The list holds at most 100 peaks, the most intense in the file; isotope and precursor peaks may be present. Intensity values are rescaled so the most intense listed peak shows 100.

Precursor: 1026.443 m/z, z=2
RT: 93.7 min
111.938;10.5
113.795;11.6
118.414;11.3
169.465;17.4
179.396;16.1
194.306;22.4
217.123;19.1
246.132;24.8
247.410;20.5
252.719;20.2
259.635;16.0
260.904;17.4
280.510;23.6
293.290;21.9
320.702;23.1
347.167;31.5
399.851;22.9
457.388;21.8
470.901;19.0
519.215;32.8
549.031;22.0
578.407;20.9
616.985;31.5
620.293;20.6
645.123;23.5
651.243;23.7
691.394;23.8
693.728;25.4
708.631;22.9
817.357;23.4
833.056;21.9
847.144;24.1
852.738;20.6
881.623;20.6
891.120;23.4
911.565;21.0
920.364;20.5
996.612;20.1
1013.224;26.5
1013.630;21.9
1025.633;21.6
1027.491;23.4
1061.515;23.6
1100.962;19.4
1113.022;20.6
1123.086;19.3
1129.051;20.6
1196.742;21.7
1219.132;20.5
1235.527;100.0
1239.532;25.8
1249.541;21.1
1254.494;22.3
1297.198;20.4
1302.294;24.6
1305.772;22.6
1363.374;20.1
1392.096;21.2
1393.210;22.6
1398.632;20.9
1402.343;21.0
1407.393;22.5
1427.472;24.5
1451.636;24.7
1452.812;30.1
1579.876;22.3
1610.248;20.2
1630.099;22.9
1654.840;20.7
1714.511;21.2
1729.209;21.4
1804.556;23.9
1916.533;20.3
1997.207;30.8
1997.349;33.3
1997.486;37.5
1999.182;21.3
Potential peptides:
1. IMWADEAPAFGAASDGDGDR [60%]
2. none of these [40%]
Annotated peaks: 347.167 = y3; 519.215 = y5; 817.357 = b7; 920.364 = y10; 1235.527 = y13

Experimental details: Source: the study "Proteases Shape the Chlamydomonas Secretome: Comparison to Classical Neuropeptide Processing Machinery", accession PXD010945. Material from Chlamydomonas reinhardtii was analysed. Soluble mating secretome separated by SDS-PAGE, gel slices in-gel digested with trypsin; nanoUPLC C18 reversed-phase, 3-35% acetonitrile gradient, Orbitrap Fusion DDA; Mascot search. Recorded for this sample: material: soluble secretome of mating gametes; extract: SDS-PAGE gel slice, tryptic digest. The proteins were cleaved with trypsin. MS used: Orbitrap Fusion.